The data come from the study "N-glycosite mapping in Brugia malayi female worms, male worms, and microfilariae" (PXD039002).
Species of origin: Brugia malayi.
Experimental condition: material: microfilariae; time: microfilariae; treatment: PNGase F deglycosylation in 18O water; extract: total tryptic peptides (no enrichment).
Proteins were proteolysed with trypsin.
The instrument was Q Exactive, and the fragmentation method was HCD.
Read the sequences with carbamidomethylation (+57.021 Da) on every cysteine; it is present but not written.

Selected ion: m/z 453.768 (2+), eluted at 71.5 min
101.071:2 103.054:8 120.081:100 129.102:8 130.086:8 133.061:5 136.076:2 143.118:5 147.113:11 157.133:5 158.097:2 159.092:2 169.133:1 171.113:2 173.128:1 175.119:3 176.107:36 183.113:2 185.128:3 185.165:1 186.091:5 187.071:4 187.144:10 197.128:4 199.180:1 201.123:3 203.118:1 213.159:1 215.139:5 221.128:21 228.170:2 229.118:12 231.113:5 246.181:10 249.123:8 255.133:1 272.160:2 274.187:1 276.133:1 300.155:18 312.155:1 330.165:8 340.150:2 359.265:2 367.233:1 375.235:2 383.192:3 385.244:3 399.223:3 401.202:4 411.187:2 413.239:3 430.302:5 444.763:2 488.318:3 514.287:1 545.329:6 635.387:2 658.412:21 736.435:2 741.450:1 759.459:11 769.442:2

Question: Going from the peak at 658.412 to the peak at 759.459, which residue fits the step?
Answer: Observed 101.047, residue mass 101.048, matched to threonine (T).

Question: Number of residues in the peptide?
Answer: 8 residues in total.

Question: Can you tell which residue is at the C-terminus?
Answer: Lysine (K)

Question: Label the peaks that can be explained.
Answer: {"120.081": "Imm-F", "129.102": "y_1-H2O", "130.086": "y_1-NH3", "147.113": "y_1", "157.133": "internal-AI-CO", "185.128": "internal-AI", "185.165": "internal-IV-CO", "187.071": "internal-DA", "187.144": "internal-TL-CO", "197.128": "internal-TL-H2O", "201.123": "internal-LD-CO", "213.159": "internal-IV", "215.139": "internal-TL", "221.128": "a_2", "228.170": "y_2-H2O", "229.118": "internal-LD", "231.113": "b_2-H2O", "246.181": "y_2", "249.123": "b_2", "300.155": "internal-LDA", "312.155": "internal-TLD-H2O", "330.165": "internal-TLD", "359.265": "y_3", "399.223": "internal-DAIV", "401.202": "internal-TLDA", "413.239": "internal-LDAI", "430.302": "y_4", "444.763": "p-H2O++", "545.329": "y_5", "658.412": "y_6", "741.450": "y_7-H2O", "759.459": "y_7"}

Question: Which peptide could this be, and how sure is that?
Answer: FTLDAIVK [firm, 99%]

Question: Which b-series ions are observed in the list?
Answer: b2.

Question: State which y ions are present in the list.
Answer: y1, y2, y3, y4, y5, y6 and y7.

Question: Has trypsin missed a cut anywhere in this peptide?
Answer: No, none.

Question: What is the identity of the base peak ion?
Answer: Peak at m/z 120.081, assigned Imm-F: the immonium ion of phenylalanine.